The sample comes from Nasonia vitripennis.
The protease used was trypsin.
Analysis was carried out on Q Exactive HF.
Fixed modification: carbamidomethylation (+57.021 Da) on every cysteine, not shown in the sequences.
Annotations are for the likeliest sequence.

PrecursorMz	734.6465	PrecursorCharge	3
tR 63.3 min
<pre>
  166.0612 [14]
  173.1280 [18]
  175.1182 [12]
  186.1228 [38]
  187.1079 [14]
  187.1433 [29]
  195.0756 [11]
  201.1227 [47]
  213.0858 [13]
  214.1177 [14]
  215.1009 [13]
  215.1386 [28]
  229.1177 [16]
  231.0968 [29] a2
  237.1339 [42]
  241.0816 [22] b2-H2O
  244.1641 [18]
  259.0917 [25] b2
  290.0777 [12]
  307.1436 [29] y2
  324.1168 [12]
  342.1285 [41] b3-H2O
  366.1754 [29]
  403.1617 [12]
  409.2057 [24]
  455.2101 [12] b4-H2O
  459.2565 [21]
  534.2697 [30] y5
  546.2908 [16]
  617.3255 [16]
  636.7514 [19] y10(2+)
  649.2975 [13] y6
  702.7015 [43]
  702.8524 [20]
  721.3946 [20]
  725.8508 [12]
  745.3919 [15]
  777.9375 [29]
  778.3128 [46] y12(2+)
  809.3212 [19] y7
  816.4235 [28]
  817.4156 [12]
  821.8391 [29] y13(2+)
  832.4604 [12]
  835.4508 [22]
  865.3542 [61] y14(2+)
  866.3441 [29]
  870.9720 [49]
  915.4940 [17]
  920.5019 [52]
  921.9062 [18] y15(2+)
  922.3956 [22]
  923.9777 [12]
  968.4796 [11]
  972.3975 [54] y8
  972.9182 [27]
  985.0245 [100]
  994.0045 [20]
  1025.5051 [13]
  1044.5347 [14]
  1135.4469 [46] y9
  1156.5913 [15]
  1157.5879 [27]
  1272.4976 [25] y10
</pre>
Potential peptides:
1) EETLSSPWHYYCDGGLCK (near certain)
Formula: C96H136N24O32S2; Theoretical neutral mass: 2200.9194 Da; Precursor mass error: -0.8 ppm; Explained intensity: 32%; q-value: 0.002; Protein match: beta-N-acetylhexosaminidase (A0A7M7H8I5); Protein's organism: Nasonia vitripennis; Cleavage: one end was not made by the enzyme